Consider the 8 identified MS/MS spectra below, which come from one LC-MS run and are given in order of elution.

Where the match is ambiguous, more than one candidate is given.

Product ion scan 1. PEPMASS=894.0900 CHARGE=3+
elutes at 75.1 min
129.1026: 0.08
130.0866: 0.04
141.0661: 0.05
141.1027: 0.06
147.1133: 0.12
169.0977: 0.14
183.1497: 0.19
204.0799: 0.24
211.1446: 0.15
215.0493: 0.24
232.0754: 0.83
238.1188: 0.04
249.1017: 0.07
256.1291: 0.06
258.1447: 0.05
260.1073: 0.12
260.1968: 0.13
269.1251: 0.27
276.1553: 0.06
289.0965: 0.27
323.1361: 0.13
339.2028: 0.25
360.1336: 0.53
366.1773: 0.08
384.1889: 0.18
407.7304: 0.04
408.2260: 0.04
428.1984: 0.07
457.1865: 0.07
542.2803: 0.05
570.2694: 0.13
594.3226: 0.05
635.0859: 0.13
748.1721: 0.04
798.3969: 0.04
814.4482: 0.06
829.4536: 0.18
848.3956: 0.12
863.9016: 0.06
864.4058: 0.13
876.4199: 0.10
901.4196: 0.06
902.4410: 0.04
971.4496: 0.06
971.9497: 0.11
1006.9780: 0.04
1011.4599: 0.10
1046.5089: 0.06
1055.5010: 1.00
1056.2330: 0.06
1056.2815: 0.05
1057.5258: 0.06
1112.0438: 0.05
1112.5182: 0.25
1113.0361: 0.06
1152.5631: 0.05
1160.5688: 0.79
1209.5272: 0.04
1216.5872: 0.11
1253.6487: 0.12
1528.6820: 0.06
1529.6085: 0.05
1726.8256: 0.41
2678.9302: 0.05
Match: AC[Carbamidomethyl]QPLPASQPC[Carbamidomethyl]SEPVRPAQEAEEK isolated at M+1
Match confidence: 90%
Lower-ranked matches: none
Bonds covered: 12 of 23
Source protein: Uncharacterized protein C15orf39 (C15orf39, Q6ZRI6)
Identified fragments: y1-H2O (129.1026); y1-NH3 (130.0866); internal PA-CO (141.1027); y1 (147.1133); internal PA (169.0977); internal PL-CO (183.1497); a2 (204.0799); internal PL (211.1446); b2 (232.0754); internal PAS-H2O (238.1188); internal PAS (256.1291); y2-H2O (258.1447); y2 (276.1553); internal C[Carbamidomethyl]Q (289.0965); internal QPL (339.2028); b3 (360.1336); internal PASQ (384.1889); b4 (457.1865); b5 (570.2694); internal PLPASQ (594.3226); y15 2+ (863.9016); y15 2+ 13C (864.4058); y8 (901.4196); y17 2+ (971.4496); y17 2+ 13C (971.9497); y18 2+ (1006.9780); y19-H2O 2+ (1046.5089); y19 2+ (1055.5010); y9 (1057.5258); y20 2+ (1112.0438); y21 2+ (1160.5688); y11 (1253.6487); y15 (1726.8256)

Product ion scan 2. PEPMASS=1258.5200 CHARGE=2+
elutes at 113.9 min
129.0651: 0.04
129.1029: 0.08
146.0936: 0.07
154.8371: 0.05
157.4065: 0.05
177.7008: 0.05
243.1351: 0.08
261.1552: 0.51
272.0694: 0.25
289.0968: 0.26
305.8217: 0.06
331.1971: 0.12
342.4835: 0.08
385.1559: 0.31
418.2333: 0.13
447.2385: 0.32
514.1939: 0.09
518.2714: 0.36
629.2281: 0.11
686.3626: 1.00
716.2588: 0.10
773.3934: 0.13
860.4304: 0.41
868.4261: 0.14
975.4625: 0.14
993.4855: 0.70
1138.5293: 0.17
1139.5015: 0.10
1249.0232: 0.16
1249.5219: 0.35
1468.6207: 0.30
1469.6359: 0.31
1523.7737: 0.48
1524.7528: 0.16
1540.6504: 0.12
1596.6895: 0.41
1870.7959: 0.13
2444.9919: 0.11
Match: QC[Carbamidomethyl]LEDSDAGASNEYDSSPAAWNK isolated at M+1
Match confidence: 85%
Lower-ranked matches: none
Bonds covered: 11 of 22
Source protein: ATP-dependent DNA helicase Q1 (RECQL, P46063)
Identified fragments: internal AG (129.0651); y1-H2O (129.1029); internal LE (243.1351); y2 (261.1552); b2-NH3 (272.0694); b2 (289.0968); b3-NH3 (385.1559); y3 (447.2385); b4-NH3 (514.1939); y4 (518.2714); b5-NH3 (629.2281); y6 (686.3626); b6-NH3 (716.2588); y7 (773.3934); y8 (860.4304); y9 (975.4625); y10 (1138.5293); p-H2O 2+ (1249.0232); p-NH3 2+ (1249.5219); y13 (1468.6207); y13 13C (1469.6359); y15 (1596.6895)

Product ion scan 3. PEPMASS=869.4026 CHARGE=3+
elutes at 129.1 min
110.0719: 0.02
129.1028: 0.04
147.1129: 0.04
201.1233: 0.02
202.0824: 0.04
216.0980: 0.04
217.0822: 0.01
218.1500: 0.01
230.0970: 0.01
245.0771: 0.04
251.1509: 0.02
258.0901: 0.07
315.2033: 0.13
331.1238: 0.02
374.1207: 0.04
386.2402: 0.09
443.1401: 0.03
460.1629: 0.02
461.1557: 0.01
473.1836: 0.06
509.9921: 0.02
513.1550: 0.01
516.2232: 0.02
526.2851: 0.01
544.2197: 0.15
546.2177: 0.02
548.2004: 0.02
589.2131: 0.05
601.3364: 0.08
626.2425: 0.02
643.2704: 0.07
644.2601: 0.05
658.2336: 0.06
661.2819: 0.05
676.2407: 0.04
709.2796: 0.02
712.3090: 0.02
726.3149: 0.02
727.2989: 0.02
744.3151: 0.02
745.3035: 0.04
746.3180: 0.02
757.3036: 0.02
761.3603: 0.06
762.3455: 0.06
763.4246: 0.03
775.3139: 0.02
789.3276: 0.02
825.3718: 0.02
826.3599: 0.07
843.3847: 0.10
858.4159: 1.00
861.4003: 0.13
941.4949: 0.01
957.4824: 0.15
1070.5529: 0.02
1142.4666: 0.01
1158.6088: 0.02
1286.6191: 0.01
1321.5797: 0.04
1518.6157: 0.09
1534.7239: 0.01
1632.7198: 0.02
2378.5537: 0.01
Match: SNSGSDLTVSQDEESLVPC[Carbamidomethyl]SQAPAK
Match confidence: 99%
Lower-ranked matches: none
Bonds covered: 12 of 24
Source protein: Protein TASOR 2 (TASOR2, Q5VWN6)
Identified fragments: y1-H2O (129.1028); y1 (147.1129); y2-NH3 (201.1233); b2 (202.0824); internal SQ (216.0980); internal ES (217.0822); y2 (218.1500); internal PC[Carbamidomethyl]-CO (230.0970); internal DE (245.0771); internal PC[Carbamidomethyl] (258.0901); y3 (315.2033); internal SQD (331.1238); internal DEE (374.1207); y4 (386.2402); internal PC[Carbamidomethyl]SQ (473.1836); internal PC[Carbamidomethyl]SQA (544.2197); b6 (548.2004); y6 (601.3364); b7-H2O (643.2704); b7-NH3 (644.2601); b7 (661.2819); b8-H2O (744.3151); b8-NH3 (745.3035); y7 (761.3603); b9-H2O (843.3847); y8 (858.4159); b9 (861.4003); y9 (957.4824); b15-H2O (1518.6157)

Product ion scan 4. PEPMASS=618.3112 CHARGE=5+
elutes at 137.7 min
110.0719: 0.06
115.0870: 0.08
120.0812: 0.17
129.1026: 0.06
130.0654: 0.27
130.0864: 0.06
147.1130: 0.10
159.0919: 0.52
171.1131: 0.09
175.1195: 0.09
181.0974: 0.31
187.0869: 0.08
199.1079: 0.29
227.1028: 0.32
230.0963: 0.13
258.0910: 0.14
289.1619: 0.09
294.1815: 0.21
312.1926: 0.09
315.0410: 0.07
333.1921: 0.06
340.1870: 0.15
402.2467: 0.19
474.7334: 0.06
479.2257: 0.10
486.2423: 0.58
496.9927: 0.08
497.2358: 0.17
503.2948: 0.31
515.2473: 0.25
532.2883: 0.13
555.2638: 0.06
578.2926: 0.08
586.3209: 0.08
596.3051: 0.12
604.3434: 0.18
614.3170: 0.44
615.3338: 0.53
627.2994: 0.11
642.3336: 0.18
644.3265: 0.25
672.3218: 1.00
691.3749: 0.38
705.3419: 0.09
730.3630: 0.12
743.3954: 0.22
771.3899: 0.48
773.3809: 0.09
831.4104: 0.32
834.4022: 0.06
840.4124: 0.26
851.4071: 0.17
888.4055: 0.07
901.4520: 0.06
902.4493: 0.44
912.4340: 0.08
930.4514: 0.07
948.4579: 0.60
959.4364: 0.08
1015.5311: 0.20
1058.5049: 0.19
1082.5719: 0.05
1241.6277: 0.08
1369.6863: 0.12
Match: RNSQWVPTLPNSSHHLDAVPC[Carbamidomethyl]STTINR
Match confidence: 90%
Lower-ranked matches: none
Bonds covered: 12 of 26
Source protein: SWI/SNF-related matrix-associated actin-dependent regulator of chromatin subfamily B member 1 (SMARCB1, Q12824)
Identified fragments: imm(H) (110.0719); imm(W) (159.0919); y1 (175.1195); y2 (289.1619); internal PTL-H2O (294.1815); internal PTL (312.1926); y3 (402.2467); y8 2+ (474.7334); b4 (486.2423); y4 (503.2948); y5 (604.3434); a5 (644.3265); b5 (672.3218); y6 (691.3749); a6 (743.3954); b6 (771.3899); y7 (851.4071); y8-H2O (930.4514); y8 (948.4579); b9 (1082.5719)
Probably co-isolated: PSTASAVPELATDPELEK/3 at m/z 618.98, with y1 (147.1130); b6 (515.2473); b7 (614.3170); y5 (615.3338); y6 (730.3630); y7 (831.4104); b9 (840.4124); y8 (902.4493); y9 (1015.5311); y11 (1241.6277)

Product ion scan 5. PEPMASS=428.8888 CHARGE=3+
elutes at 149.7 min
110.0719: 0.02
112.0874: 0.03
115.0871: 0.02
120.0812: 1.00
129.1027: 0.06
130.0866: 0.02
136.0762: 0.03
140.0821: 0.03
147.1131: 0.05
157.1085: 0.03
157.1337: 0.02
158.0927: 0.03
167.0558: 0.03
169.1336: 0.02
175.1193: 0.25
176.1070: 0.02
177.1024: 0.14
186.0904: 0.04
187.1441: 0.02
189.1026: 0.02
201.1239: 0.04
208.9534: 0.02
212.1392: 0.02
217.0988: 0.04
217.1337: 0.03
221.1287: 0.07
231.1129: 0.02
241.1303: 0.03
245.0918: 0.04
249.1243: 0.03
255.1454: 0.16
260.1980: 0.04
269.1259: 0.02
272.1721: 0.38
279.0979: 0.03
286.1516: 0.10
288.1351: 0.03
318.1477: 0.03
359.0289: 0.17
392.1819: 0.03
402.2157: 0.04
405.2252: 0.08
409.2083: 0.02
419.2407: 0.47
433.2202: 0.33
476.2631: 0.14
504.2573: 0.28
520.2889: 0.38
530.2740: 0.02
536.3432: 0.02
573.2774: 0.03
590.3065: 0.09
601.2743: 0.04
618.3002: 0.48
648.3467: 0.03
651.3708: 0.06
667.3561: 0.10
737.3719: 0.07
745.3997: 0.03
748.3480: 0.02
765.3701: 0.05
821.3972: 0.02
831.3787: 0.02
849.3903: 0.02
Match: REFANFTFPR
Match confidence: 99%
Lower-ranked matches: none
Bonds covered: 8 of 9
Source protein: Sorting nexin-27 (SNX27, Q96L92)
Identified fragments: imm(R-NH3) (112.0874); imm(F) (120.0812); y1-H2O (157.1085); y1-NH3 (158.0927); y1 (175.1193); internal FT-CO (221.1287); internal FT-H2O (231.1129); internal FT (249.1243); y2-NH3 (255.1454); b2-NH3 (269.1259); y2 (272.1721); b2 (286.1516); y3-NH3 (402.2157); a3 (405.2252); y3 (419.2407); b3 (433.2202); a4 (476.2631); b4 (504.2573); y4 (520.2889); a5 (590.3065); b5-NH3 (601.2743); b5 (618.3002); y5 (667.3561); a6 (737.3719); b6-NH3 (748.3480); b6 (765.3701); b7-NH3 (849.3903)

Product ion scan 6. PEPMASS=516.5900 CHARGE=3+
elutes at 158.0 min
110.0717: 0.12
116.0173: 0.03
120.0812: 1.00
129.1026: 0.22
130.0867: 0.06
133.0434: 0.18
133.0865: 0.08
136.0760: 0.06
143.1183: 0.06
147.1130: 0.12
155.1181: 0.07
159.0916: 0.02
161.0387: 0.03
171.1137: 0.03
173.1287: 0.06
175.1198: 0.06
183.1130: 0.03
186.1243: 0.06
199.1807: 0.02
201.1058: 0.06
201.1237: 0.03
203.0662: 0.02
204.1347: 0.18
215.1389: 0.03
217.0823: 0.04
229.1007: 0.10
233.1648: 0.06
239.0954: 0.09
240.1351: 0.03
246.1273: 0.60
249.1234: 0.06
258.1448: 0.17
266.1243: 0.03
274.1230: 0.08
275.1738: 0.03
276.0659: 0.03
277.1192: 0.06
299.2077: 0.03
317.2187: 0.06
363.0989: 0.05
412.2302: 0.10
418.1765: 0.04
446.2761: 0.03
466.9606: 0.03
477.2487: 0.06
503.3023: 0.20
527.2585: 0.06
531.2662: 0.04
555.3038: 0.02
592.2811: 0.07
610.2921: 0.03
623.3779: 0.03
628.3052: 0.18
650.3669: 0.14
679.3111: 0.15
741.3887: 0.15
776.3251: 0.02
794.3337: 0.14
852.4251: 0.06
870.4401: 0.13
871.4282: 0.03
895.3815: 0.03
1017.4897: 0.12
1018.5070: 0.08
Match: C[Carbamidomethyl]ISGIFELTDHQK
Match confidence: 99%
Lower-ranked matches: none
Bonds covered: 10 of 12
Source protein: Protein fantom (RPGRIP1L, Q68CZ1)
Identified fragments: imm(H) (110.0717); imm(F) (120.0812); y1-H2O (129.1026); y1-NH3 (130.0867); a1 (133.0434); internal GI-CO (143.1183); y1 (147.1130); internal GI (171.1137); internal IS-CO (173.1287); internal IS-H2O (183.1130); internal IS (201.1237); internal LT (215.1389); internal TD (217.0823); a2 (246.1273); internal FE-CO (249.1234); y2-NH3 (258.1448); internal HQ (266.1243); b2 (274.1230); y2 (275.1738); internal FE (277.1192); y3 (412.2302); b4 (418.1765); y4 (527.2585); b5 (531.2662); y5-H2O (610.2921); y5 (628.3052); y6 (741.3887); y7-H2O (852.4251); y7 (870.4401); y8 (1017.4897)

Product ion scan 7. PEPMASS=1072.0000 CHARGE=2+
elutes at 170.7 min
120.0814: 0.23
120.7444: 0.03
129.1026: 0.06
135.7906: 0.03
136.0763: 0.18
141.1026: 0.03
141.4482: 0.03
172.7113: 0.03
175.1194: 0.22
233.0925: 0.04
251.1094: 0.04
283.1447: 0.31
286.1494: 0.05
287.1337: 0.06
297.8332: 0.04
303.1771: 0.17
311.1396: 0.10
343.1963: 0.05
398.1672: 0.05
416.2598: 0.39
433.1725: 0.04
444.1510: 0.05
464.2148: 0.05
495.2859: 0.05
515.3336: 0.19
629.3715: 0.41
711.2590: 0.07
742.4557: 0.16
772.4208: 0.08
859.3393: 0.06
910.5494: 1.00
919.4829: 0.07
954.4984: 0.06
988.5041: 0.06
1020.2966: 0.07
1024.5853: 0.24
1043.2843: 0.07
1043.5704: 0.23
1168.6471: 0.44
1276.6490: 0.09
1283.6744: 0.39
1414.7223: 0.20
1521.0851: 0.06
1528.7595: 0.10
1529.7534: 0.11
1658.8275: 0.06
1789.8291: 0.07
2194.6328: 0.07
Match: YFSSENMDGSNPALNVLQR isolated at M+1
Match confidence: 90%
Lower-ranked matches: none
Bonds covered: 14 of 18
Source protein: E3 ubiquitin-protein ligase TRIP12 (TRIP12, Q14669)
Identified fragments: imm(F) (120.0814); imm(Y) (136.0763); y1 (175.1194); a2 (283.1447); y2-NH3 (286.1494); y2 (303.1771); b2 (311.1396); b3 (398.1672); y3 (416.2598); y4 (515.3336); y5 (629.3715); b6-NH3 (711.2590); y6 (742.4557); b7 (859.3393); y8 (910.5494); y9 (1024.5853); y11 (1168.6471); y12 (1283.6744); y13 (1414.7223); y14 (1528.7595); y14 13C (1529.7534)

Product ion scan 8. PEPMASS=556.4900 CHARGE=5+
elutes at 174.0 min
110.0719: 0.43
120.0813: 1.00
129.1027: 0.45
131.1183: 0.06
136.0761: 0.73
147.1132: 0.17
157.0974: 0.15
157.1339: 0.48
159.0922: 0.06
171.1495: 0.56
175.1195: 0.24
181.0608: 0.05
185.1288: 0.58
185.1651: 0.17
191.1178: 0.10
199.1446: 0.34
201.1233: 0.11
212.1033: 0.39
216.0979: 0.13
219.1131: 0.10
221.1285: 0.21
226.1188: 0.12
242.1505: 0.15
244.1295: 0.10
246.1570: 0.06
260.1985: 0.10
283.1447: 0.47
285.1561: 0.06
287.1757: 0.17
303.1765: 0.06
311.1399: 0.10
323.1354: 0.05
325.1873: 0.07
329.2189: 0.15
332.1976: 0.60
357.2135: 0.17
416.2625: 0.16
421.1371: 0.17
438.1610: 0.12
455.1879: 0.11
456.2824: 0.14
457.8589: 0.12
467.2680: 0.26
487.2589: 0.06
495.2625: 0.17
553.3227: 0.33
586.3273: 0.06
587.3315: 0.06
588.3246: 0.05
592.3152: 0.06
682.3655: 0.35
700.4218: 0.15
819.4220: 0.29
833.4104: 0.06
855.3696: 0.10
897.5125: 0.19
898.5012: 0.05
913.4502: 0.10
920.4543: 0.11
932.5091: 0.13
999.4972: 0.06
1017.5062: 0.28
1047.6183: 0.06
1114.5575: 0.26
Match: LAFYPNQDGDILRDQVLHEHIQR isolated at M+1
Match confidence: 90%
Lower-ranked matches: none
Bonds covered: 11 of 22
Source protein: GTPase-activating protein and VPS9 domain-containing protein 1 (GAPVD1, Q14C86)
Identified fragments: imm(H) (110.0719); imm(F) (120.0813); imm(Y) (136.0761); a2 (157.1339); y1 (175.1195); b2 (185.1288); internal AF-CO (191.1178); internal PN (212.1033); internal AF (219.1131); internal IQ (242.1505); internal FY-CO (283.1447); y2 (303.1765); internal FY (311.1399); b3 (332.1976); y3 (416.2625); internal PNQD (455.1879); a4 (467.2680); b4 (495.2625); y4 (553.3227); b5 (592.3152); y5 (682.3655); y6 (819.4220); y7 (932.5091)

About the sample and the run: The sample was obtained from Homo sapiens. Sample details: strain: HEK293T; material: cells; method: Q Exactive, data-dependent MS/MS. Digestion: trypsin. Ions fragmented via HCD.